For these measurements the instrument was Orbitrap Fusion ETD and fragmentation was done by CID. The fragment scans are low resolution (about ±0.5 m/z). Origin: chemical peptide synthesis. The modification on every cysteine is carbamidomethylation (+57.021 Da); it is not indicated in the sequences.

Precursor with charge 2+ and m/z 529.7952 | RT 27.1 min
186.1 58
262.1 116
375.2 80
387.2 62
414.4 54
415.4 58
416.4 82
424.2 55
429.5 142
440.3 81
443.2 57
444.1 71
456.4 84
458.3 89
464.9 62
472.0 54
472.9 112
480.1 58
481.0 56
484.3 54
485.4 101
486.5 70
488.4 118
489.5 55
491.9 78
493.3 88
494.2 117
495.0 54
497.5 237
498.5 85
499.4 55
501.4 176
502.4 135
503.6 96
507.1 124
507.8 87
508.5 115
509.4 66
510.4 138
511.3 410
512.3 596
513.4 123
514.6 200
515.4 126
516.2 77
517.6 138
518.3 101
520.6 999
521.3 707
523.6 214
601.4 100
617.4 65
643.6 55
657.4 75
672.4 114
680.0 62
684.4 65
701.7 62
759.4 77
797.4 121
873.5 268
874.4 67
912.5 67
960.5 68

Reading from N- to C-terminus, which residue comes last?
K = lysine.

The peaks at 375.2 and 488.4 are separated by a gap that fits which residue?
That is a gap of 113.2, so it matches leucine or isoleucine (L/I) (residue mass 113.1).

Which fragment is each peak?
186.1 is b2, 262.1 is y2, 375.2 is y3, 387.2 is b4, 440.3 is b5-H2O, 458.3 is b5, 488.4 is y4, 501.4 is y9++, 520.6 is p-H2O++, 601.4 is y5, 672.4 is y6, 684.4 is b7, 759.4 is y7, 797.4 is b8, 873.5 is y8, 874.4 is y8 M+1, 912.5 is b9

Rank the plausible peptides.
{"GQNSALLIDK": "firm"}

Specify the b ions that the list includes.
b2, b4, b5, b7, b8 and b9.